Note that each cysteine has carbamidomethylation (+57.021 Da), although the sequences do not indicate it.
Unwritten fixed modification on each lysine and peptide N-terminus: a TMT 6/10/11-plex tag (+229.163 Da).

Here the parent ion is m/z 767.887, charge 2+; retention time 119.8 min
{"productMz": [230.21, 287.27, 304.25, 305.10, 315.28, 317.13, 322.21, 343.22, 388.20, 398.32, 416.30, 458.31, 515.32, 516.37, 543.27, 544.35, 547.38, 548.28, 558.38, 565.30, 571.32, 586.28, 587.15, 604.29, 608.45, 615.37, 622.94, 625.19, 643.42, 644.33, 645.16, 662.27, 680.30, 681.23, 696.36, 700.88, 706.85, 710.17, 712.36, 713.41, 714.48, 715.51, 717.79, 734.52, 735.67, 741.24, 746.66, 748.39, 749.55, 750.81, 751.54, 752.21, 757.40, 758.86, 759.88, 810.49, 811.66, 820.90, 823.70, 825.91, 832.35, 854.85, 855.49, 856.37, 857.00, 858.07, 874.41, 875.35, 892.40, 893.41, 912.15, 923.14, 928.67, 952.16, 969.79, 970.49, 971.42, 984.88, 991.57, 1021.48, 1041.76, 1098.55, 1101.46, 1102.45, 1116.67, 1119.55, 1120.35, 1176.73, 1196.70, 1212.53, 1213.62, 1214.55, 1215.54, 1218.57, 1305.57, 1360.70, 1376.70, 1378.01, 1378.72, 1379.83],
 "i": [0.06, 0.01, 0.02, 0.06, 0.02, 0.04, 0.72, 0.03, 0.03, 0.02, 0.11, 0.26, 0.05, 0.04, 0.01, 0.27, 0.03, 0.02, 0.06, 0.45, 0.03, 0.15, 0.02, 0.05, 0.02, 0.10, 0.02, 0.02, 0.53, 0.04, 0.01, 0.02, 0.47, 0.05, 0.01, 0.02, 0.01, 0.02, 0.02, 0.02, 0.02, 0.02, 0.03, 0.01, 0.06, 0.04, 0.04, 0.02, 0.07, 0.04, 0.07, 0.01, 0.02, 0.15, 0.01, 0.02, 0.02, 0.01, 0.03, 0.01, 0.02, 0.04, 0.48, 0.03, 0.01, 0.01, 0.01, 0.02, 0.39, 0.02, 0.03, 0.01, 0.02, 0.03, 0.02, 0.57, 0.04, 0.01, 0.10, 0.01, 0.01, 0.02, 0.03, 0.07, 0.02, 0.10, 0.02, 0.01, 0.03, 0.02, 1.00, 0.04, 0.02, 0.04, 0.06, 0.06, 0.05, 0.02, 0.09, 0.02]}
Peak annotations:
b9	1213.62
y2	322.21
b7	970.49
b4	643.42
b6	855.49
y5	680.30
y4	565.30
y7	892.40
b3	544.35
p-18^2	758.86
b2	416.30
y8	991.57
a4	615.37
y9	1119.55
y9-17	1102.45
y2-17	305.10
b10	1360.70
y5 isotope	681.23
y10	1218.57
b4 isotope	644.33
b9 isotope	1214.55
b7 isotope	971.42
b1	317.13
a2	388.20
y4-18	547.38
y9-18	1101.46
b6 isotope	856.37
y5-18	662.27
y2-18	304.25
b8	1098.55
y7 isotope	893.41
y9 isotope	1120.35
Hits:
* SVQVPDDQDFR 99%
Modifications: only the fixed ones
Chemical formula: C63[13C]4H104N17[15N]O23
Monoisotopic mass: 1533.7626 Da
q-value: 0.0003
Taxon: Rattus norvegicus
Termini: one end was not made by the enzyme

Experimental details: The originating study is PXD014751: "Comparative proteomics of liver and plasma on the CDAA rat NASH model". The sample originates from Rattus norvegicus. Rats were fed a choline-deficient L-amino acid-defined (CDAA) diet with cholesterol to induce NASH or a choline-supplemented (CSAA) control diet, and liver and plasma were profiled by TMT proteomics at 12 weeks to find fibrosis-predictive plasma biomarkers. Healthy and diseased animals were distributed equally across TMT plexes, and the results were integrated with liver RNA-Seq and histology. Recorded for this sample: strain: Han Wistar (RjHan:WI); time: 12 weeks on diet; diet: CDAA and CSAA animals mixed in one TMT plex. The protease used was trypsin. Acquired on Orbitrap Fusion Lumos with CID. Expect fragment mass errors of up to 0.5 m/z.